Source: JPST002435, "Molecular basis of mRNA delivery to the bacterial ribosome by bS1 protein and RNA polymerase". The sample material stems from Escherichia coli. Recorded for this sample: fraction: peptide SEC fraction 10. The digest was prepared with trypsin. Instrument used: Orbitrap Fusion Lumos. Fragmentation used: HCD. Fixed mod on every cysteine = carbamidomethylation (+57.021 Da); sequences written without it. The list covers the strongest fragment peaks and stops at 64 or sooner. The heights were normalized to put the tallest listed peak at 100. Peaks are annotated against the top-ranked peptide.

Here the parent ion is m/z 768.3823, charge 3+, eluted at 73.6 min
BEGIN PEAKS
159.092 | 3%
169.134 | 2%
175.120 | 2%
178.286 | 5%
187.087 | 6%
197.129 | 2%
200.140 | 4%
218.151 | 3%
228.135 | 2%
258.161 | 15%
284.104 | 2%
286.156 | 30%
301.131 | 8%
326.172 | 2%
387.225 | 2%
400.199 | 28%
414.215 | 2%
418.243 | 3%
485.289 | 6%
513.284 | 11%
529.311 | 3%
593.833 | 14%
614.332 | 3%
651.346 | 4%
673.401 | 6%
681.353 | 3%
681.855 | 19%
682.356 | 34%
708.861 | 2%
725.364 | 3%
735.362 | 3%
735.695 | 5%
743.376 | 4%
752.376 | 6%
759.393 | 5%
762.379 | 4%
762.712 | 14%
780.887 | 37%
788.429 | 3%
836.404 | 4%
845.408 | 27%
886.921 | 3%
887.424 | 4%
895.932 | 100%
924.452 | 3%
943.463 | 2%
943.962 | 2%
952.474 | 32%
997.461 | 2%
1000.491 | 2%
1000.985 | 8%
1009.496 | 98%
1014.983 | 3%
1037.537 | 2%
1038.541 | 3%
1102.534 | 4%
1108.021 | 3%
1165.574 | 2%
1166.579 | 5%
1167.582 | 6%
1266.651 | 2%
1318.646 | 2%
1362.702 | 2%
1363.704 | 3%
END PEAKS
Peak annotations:
imm. W: 159.092
y1: 175.120
NI-28 internal: 200.140
NI internal: 228.135
a2: 258.161
b2: 286.156
WN internal: 301.131
b3: 400.199
WNI internal: 414.215
y4: 418.243
a4: 485.289
b4: 513.284
y10^2: 529.311
y11^2: 593.833
b5: 614.332
y12^2: 651.346
y7: 673.401
y13^2: 708.861
b6-18: 725.364
y20^3: 735.362
y20^3 13C: 735.695
b6: 743.376
y14^2: 752.376
p-18^3: 762.379
p-17^3: 762.712
y15^2: 780.887
y8: 788.429
y16-18^2: 836.404
y16^2: 845.408
b8: 887.424
y17^2: 895.932
y18-17^2: 943.962
y18^2: 952.474
y19-18^2: 1000.491
y19-17^2: 1000.985
y19^2: 1009.496
y20^2: 1102.534
Best candidate: VWNITEGSDDERIDAAIAATR
Estimated probability: 0.99
PTMs: none
Molecular formula: C97H155N29O36
Precursor mass error: +2.7 ppm
Matched intensity: 80%
Bond coverage: 15 of 20
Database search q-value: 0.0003
Taxon: Escherichia coli
Observed mass: 2302.125 Da